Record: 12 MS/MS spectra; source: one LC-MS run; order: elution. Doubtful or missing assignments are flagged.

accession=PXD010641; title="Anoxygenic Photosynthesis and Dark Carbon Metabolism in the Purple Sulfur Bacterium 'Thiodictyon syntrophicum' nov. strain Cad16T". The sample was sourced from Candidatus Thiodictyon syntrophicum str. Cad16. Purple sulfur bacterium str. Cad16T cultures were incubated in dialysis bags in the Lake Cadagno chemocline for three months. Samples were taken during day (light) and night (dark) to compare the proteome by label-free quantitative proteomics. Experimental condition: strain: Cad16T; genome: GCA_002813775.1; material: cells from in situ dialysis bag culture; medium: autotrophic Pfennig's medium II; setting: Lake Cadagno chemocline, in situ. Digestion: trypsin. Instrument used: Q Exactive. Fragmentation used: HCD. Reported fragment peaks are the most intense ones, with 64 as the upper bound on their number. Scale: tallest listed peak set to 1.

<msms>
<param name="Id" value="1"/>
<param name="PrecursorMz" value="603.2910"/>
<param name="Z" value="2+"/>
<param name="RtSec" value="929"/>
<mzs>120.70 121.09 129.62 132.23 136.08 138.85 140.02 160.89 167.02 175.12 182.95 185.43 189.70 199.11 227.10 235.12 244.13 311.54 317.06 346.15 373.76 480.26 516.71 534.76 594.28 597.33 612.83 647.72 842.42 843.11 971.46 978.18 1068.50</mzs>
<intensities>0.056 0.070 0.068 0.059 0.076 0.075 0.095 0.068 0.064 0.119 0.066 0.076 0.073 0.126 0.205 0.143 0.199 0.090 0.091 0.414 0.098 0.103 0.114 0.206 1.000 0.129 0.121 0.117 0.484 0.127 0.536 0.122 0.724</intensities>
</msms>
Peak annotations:
  175.12 y1 +R
  480.26 y4 +YAA
  842.42 y7 +YQA
  971.46 y8 +E
  1068.50 y9 +P
  534.76 y9++
  235.12 b2 +HP
  346.15 b3-H2O
  594.28 precursor-H2O++
  199.11 internal-PE-CO
  227.10 internal-PE
  136.08 imm(Y)
Interpretation: HPEYQAYAAR (high, 99%)
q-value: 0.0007; Organism: Candidatus Thiodictyon

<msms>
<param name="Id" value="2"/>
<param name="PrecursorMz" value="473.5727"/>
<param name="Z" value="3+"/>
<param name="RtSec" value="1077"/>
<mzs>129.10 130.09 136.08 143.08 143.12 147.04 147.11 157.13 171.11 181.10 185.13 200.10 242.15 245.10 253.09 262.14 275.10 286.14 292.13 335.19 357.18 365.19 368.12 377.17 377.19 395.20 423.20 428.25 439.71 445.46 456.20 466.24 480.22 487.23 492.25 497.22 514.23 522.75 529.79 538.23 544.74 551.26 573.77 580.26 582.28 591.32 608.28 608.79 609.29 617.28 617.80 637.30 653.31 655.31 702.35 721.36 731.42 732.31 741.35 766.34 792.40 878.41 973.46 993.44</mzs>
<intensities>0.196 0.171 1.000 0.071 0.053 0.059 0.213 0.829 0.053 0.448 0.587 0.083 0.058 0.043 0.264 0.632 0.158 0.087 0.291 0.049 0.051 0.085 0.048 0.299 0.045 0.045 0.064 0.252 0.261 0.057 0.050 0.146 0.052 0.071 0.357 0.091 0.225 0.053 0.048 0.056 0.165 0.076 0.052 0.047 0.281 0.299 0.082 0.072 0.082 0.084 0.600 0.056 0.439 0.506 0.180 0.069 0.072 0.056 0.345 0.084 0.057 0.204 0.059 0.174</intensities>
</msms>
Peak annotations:
  147.11 y1 +K
  262.14 y2 +D
  377.17 y3 +D
  514.23 y4 +H
  741.35 y7 +GGI
  878.41 y8 +H
  439.71 y8++
  993.44 y9 +D
  497.22 y9++
  582.28 y11++ +GL
  617.80 y12++ +A
  653.31 y13++ +A
  185.13 b2 +LA
  792.40 b9
  129.10 y1-H2O
  130.09 y1-NH3
  608.79 y12-H2O++
  157.13 a2
  143.08 internal-AA
  143.12 internal-GL-CO
  171.11 internal-GL
  200.10 internal-AAG
  242.15 internal-AGL
  253.09 internal-DH
  286.14 internal-GLD
  357.18 internal-AGLD
  365.19 internal-HGGI
  368.12 internal-HDD
  423.20 internal-GLDH
  609.29 y12-H2O++ isotope
Interpretation: LAAGLDHGGIHDDK (high, 99%)
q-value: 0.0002; Organism: Candidatus Thiodictyon

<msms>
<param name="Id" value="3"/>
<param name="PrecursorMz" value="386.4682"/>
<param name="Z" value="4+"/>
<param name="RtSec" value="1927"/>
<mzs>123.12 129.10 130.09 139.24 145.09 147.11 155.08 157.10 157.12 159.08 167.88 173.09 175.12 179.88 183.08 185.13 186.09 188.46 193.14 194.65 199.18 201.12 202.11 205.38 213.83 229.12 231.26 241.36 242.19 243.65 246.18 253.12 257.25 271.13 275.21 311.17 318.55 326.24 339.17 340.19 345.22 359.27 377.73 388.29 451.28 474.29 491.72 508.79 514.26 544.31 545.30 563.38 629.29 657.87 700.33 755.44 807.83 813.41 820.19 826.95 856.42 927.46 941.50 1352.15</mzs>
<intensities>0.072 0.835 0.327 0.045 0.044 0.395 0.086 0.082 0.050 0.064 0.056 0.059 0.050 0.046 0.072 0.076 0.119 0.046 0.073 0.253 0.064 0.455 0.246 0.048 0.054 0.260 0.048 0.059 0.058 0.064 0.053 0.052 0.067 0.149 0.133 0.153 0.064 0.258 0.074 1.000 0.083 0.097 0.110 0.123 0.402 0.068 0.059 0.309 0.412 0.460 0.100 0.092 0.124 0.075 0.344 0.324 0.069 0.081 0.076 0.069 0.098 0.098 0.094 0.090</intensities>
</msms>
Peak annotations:
  147.11 y1 +K
  275.21 y2 +K
  388.29 y3 +I
  194.65 y3++
  451.28 y7++
  508.79 y8++ +D
  544.31 y9++ +A
  657.87 y12++ +AGV
  229.12 b2 +VE
  129.10 y1-H2O
  130.09 y1-NH3
  243.65 y4-NH3++
  339.17 b4-H2O
  201.12 a2
  514.26 internal-DLRE
Interpretation: VEAGVADLREDIKK (high, 99%)
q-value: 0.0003; Organism: Candidatus Thiodictyon

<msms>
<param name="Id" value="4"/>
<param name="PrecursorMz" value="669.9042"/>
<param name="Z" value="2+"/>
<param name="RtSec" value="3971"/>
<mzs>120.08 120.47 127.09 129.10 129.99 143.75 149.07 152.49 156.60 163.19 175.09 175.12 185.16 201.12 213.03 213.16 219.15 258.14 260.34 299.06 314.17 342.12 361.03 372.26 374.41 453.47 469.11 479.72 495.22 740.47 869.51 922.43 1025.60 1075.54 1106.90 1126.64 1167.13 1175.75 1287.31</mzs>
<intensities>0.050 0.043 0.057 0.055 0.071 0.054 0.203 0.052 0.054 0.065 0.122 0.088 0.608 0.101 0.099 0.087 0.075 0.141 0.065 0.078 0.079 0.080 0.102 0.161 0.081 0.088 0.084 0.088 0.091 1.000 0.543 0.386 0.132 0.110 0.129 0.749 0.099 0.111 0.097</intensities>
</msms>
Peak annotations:
  175.12 y1 +R
  740.47 y6
  869.51 y7 +E
  1025.60 y9 +GV
  1126.64 y10 +T
  213.16 b2 +IV
  185.16 a2
  201.12 internal-VT
  258.14 internal-VTG
Interpretation: IVTGVEPIIIER (fairly high, 90%)
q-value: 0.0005; Organism: Candidatus Thiodictyon

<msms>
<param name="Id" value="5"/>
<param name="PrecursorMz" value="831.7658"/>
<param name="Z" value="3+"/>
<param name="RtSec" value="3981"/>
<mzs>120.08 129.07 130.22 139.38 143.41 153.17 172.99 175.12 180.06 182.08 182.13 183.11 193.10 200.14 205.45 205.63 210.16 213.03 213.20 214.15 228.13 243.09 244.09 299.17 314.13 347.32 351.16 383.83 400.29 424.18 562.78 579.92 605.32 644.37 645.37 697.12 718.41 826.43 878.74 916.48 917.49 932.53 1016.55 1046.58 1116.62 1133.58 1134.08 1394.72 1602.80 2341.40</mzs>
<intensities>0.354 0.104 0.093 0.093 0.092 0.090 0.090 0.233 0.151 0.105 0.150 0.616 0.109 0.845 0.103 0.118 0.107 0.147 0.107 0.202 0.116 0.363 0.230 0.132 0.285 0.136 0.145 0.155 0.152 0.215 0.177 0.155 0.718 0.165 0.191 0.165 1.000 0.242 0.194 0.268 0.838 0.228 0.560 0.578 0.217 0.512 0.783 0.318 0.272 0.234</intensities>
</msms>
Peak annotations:
  175.12 y1 +R
  605.32 y5
  718.41 y6 +I
  932.53 y8 +TI
  1046.58 y9 +N
  1394.72 y12 +SFN
  1133.58 y21++
  228.13 b2 +QV
  299.17 b3 +A
  200.14 a2
  244.09 internal-ADG
  120.08 imm(F)
  1134.08 y21++ isotope
Interpretation: QVADGIAHVHASFNNTIITITDR (fairly high, 90%)
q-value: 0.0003; Organism: Candidatus Thiodictyon

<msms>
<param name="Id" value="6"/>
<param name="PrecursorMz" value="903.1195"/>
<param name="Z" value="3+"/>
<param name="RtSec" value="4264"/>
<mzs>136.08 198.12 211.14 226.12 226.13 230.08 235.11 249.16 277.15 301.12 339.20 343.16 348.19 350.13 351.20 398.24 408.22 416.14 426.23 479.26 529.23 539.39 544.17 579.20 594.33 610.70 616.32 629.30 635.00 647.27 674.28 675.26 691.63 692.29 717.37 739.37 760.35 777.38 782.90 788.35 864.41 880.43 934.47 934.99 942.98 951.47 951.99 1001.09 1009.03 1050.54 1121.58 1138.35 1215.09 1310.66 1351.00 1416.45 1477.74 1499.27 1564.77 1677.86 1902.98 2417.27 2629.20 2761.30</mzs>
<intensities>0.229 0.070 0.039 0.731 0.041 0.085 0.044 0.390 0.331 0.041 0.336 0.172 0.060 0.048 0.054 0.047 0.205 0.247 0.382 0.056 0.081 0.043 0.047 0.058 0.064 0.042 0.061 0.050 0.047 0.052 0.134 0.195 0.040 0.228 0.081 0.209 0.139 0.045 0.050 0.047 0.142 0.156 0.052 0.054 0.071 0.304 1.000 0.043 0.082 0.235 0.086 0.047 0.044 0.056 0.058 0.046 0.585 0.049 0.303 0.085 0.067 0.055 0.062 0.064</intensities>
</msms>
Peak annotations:
  351.20 y3 +GFK
  479.26 y4 +Q
  616.32 y5 +H
  717.37 y6 +T
  880.43 y7 +Y
  951.47 y8 +A
  1050.54 y9 +V
  1121.58 y10 +A
  1477.74 y14
  739.37 y14++
  1564.77 y15 +S
  782.90 y15++
  1677.86 y16 +I
  1902.98 y18 +PQ
  951.99 y18++
  277.15 b2 +IY
  348.19 b3 +A
  692.29 b6 +DND
  942.98 y18-H2O++
  674.28 b6-H2O
  675.26 b6-NH3
  788.35 b7-NH3
  249.16 a2
  198.12 internal-PQ-CO
  211.14 internal-IP
  226.12 internal-PQ
  230.08 internal-DN
  235.11 internal-YA
  301.12 internal-ADN
  339.20 internal-IPQ
  343.16 internal-NDI
  350.13 internal-YAD
  416.14 internal-ADND
  426.23 internal-PQIS
  594.33 internal-PQISPA
  136.08 imm(Y)
Interpretation: IYADNDIPQISPASTAVAYTHQGFK (high, 99%)
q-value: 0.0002; Organism: Candidatus Thiodictyon

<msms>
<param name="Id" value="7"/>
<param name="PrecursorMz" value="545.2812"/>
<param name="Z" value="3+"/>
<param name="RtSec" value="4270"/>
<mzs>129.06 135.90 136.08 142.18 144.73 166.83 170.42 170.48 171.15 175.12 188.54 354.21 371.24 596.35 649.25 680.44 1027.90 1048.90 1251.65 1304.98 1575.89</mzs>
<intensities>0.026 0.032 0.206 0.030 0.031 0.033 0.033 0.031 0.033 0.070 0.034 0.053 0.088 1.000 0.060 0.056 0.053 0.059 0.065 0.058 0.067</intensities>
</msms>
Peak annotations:
  175.12 y1 +R
  371.24 y3 +PV
  596.35 y5 +PQ
  354.21 y3-NH3
  136.08 imm(Y)
Interpretation: LM(ox)DAIDSYIPQPVR (low, 60%)

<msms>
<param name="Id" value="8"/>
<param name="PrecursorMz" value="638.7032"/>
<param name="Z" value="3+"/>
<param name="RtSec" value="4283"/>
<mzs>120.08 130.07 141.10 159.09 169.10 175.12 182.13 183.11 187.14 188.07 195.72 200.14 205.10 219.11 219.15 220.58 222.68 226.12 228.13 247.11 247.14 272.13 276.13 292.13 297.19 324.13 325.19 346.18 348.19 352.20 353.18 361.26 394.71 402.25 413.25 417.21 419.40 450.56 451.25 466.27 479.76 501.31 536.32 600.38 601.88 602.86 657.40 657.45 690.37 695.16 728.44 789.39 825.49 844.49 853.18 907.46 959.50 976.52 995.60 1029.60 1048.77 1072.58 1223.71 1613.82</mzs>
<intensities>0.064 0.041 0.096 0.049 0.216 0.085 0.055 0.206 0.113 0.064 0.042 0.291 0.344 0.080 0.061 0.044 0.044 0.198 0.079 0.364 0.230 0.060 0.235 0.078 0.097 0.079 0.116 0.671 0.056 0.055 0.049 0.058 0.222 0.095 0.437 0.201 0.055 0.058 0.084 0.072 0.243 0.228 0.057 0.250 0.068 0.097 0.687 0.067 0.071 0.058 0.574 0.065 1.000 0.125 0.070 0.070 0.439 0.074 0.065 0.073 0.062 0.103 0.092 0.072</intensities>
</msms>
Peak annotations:
  175.12 y1 +R
  402.25 y3 +IN
  501.31 y4 +V
  600.38 y5 +V
  657.40 y6 +G
  728.44 y7 +A
  825.49 y8 +P
  413.25 y8++
  995.60 y10 +GL
  1223.71 y12 +DL
  228.13 b2 +QV
  976.52 b10
  272.13 y2-NH3
  352.20 b4-H2O
  353.18 b4-NH3
  466.27 b5-NH3
  536.32 b6-H2O
  789.39 b8-NH3
  394.71 b8-H2O++
  451.25 b9-H2O++
  959.50 b10-NH3
  479.76 b10-H2O++
  1072.58 b11-NH3
  200.14 a2
  141.10 internal-PA-CO
  169.10 internal-PA
  226.12 internal-PAG
  324.13 internal-AHD
  325.19 internal-PAGV
Interpretation: QVAAIAHDLGLPAGVVINR (high, 99%)
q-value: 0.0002; Organism: Candidatus Thiodictyon

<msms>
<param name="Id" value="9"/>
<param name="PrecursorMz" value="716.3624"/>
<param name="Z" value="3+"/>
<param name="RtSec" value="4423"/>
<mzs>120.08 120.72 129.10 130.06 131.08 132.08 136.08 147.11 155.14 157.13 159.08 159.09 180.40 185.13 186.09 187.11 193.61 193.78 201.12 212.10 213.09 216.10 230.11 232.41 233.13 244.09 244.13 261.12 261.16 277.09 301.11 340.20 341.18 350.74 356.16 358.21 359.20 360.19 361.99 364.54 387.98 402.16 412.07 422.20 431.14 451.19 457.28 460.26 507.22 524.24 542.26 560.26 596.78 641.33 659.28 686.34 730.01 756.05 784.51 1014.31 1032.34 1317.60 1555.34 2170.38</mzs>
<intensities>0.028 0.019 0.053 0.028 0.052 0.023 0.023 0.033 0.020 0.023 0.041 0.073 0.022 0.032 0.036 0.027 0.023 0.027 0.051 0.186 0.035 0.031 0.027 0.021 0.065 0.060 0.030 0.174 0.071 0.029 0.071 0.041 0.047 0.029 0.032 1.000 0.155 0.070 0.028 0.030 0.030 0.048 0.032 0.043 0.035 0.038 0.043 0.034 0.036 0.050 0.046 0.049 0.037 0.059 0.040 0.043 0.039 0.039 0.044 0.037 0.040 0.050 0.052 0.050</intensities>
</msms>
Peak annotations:
  147.11 y1 +K
  261.16 y2 +N
  131.08 y2++
  358.21 y3 +P
  457.28 y4 +V
  359.20 y6++ +PY
  159.08 b2 +SA
  560.26 b6
  1317.60 b13
  129.10 y1-H2O
  244.13 y2-NH3
  340.20 y3-H2O
  341.18 y3-NH3
  356.16 b4-H2O
  542.26 b6-H2O
  641.33 b7-H2O
  186.09 internal-GQ
  187.11 internal-SV
  212.10 internal-PN
  216.10 internal-TN
  230.11 internal-ATG
  233.13 internal-PY-CO
  244.09 internal-QD
  261.12 internal-PY
  301.11 internal-GQD
  360.19 internal-PYV
  402.16 internal-TGQD
  136.08 imm(Y)
  159.09 imm(W)
Interpretation: SATNSVVWATGQDIPYVPNK (fairly high, 90%)
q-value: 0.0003; Organism: Candidatus Thiodictyon

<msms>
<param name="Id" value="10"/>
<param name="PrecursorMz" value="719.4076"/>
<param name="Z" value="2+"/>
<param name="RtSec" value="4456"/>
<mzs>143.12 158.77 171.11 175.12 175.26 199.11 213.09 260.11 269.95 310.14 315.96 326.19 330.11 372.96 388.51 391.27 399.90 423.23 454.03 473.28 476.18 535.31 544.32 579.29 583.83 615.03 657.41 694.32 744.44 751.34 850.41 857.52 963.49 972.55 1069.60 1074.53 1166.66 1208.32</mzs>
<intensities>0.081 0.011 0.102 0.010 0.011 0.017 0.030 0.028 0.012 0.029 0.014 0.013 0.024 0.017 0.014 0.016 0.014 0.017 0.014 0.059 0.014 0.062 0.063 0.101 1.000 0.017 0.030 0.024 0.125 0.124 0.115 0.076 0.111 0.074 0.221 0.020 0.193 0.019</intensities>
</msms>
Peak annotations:
  175.12 y1 +R
  473.28 y5
  544.32 y6 +A
  657.41 y7 +L
  744.44 y8 +S
  857.52 y9 +I
  972.55 y10 +D
  1069.60 y11 +P
  535.31 y11++
  1166.66 y12 +P
  583.83 y12++
  171.11 b2 +GI
  143.12 a2
  199.11 internal-TP
  213.09 internal-PD
  310.14 internal-PPD
  423.23 internal-PPDI
Interpretation: GITPPDISLAGGLAR (high, 99%)
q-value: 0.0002; Organism: Candidatus Thiodictyon
Another precursor seems to contribute: DTMQLVGDFAGER/2 at m/z 719.84, with b4 476.18, y5 579.29, y6 694.32, y7 751.34, y8 850.41, y9 963.49

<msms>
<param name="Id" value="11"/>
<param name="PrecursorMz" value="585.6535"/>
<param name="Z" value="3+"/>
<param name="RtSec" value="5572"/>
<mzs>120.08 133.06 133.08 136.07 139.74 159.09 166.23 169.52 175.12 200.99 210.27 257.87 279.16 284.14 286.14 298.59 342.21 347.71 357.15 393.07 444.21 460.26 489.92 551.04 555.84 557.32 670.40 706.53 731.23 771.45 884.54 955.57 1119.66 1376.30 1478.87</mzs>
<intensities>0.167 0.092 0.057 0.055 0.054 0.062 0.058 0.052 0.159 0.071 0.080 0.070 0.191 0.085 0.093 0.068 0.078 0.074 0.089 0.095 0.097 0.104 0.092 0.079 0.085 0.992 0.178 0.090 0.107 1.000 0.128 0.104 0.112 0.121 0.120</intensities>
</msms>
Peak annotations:
  175.12 y1 +R
  460.26 y3 +WV
  557.32 y4 +P
  279.16 y4++
  670.40 y5 +L
  771.45 y6 +T
  884.54 y7 +I
  955.57 y8 +A
  286.14 b3 +LGD
  444.21 b5 +SA
  284.14 internal-PW
  159.09 imm(W)
Interpretation: LGDSALDQAITLPWVR (high, 99%)
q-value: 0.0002; Organism: Candidatus Thiodictyon

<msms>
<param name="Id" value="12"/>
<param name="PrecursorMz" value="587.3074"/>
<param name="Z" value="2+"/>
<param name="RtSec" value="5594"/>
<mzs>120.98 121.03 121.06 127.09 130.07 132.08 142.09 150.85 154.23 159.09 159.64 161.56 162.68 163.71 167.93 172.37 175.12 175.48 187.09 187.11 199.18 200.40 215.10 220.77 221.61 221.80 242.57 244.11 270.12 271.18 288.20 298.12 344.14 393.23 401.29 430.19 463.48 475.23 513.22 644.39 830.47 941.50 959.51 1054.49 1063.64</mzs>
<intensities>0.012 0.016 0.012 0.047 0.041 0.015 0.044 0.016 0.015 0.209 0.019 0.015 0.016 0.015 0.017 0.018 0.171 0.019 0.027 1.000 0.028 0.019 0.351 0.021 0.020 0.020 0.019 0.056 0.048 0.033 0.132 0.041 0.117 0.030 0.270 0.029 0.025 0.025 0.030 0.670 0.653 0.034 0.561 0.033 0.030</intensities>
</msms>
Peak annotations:
  175.12 y1 +R
  288.20 y2 +I
  401.29 y3 +L
  644.39 y5 +GW
  830.47 y6 +W
  959.51 y7 +E
  215.10 b2 +DV
  344.14 b3 +E
  271.18 y2-NH3
  941.50 y7-H2O
  187.11 a2
  244.11 internal-WG
  430.19 internal-WGW
  159.09 imm(W)
Interpretation: DVEWGWLIR (high, 99%)
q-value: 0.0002; Organism: Candidatus Thiodictyon